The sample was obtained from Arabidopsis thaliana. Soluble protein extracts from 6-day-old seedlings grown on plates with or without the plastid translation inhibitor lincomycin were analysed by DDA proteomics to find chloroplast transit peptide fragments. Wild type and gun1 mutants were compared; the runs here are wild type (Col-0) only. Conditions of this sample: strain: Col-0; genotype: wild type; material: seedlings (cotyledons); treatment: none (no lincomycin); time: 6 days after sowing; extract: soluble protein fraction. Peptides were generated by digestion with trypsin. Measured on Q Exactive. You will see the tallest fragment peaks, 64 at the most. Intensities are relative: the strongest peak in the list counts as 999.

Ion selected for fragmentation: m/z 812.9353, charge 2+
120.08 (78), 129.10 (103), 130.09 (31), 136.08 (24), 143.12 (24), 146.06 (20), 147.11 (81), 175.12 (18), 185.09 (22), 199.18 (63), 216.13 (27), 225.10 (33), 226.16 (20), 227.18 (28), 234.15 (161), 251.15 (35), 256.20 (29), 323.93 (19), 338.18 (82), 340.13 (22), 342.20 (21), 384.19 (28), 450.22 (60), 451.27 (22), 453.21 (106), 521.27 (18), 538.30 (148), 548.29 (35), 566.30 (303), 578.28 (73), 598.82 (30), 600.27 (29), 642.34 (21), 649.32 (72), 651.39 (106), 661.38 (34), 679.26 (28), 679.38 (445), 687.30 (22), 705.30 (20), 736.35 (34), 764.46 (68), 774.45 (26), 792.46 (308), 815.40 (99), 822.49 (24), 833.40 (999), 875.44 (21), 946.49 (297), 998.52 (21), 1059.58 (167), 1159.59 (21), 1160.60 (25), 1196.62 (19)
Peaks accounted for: 129.10 -> y1-H2O, 130.09 -> y1-NH3, 147.11 -> y1, 185.09 -> internal-PS, 199.18 -> a2, 216.13 -> y2-H2O, 225.10 -> internal-SH, 227.18 -> b2, 234.15 -> y2, 251.15 -> internal-HL, 338.18 -> internal-SHL, 340.13 -> internal-DSH, 342.20 -> b3, 384.19 -> internal-PSAGA, 450.22 -> y4, 451.27 -> internal-SHLI, 453.21 -> internal-LDSH, 538.30 -> a5, 548.29 -> b5-H2O, 566.30 -> b5, 578.28 -> y6, 598.82 -> y12++, 642.34 -> y13++, 649.32 -> y7, 661.38 -> b6-H2O, 679.38 -> b6, 736.35 -> y8, 774.45 -> b7-H2O, 792.46 -> b7, 815.40 -> y9-H2O, 833.40 -> y9, 946.49 -> y10, 1059.58 -> y11, 1196.62 -> y12
Peptide candidates:
1) LLDSHLIPSAGASESK (99%)
Modifications: none
Monoisotopic mass: 1623.8468 Da
Share of listed intensity explained: 86%
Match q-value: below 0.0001
Precursor neutral mass: 1623.856 Da